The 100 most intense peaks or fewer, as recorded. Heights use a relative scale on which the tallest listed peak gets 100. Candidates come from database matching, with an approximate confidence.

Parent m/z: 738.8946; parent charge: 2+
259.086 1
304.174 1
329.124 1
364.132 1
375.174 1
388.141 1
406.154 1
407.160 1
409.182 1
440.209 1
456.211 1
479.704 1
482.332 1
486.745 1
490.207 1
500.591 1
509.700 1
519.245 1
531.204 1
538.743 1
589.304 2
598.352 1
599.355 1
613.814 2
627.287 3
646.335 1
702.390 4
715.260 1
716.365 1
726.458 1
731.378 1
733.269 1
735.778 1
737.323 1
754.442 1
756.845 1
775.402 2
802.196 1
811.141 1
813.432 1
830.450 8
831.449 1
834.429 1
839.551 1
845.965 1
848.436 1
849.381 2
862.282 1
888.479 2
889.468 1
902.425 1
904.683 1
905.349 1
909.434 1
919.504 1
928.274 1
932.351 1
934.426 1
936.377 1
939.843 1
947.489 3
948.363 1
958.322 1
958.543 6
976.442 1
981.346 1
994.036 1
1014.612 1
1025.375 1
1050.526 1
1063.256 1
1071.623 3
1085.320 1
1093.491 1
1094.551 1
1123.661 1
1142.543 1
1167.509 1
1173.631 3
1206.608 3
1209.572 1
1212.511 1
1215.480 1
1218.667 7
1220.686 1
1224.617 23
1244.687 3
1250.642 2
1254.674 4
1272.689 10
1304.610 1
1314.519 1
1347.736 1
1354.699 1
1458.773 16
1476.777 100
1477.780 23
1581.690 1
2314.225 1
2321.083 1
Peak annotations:
m/z 589.30: y4
m/z 702.39: y5 +I
m/z 830.45: y6 +Q
m/z 958.54: y7 +K
m/z 1071.62: y8 +L
m/z 1347.74: y10 +EF
m/z 259.09: b2 +EE
m/z 406.15: b3 +F
m/z 519.25: b4 +L
m/z 775.40: b6 +KQ
m/z 888.48: b7 +I
m/z 1173.63: b9 +RE
m/z 1272.69: b10 +V
m/z 813.43: y6-NH3
m/z 1254.67: b10-H2O
m/z 1244.69: a10
m/z 1476.78: prec
m/z 407.16: b3 M+1
m/z 831.45: y6 M+1
m/z 889.47: b7 M+1
m/z 1477.78: prec M+1
Matches:
1. EEFLKQIREVW: confident, 99%
Modified residues: none
Elemental formula: C69H105N17O19
Error: -1.8 ppm
Protein match: Cytoplasmic dynein 1 heavy chain 1 (DYNC1H1, Q14204)
Position in protein: 1460-1470
Taxon: Homo sapiens
Neutral mass: 1475.775 Da
Order not fixed by the main ion series: R8-E9
Looks chimeric with: TVRDFTQVFDSY/2 at m/z 739.35, with y4 531.20, b8 947.49, b9 1094.55, b10 1209.57

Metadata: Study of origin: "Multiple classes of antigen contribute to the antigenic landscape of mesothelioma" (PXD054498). The sample was obtained from Homo sapiens. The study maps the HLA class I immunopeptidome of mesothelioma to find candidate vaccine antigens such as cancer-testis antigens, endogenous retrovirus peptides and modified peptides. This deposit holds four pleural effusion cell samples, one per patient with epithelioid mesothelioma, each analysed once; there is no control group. Sample details: material: pleural effusion cells; clinical group: epithelioid malignant pleural mesothelioma; extract: HLA class I peptides (W6/32 immunoprecipitation). Sample preparation did not include digestion with a protease. The experiment used Bruker Daltonics timsTOF series as its mass spectrometer.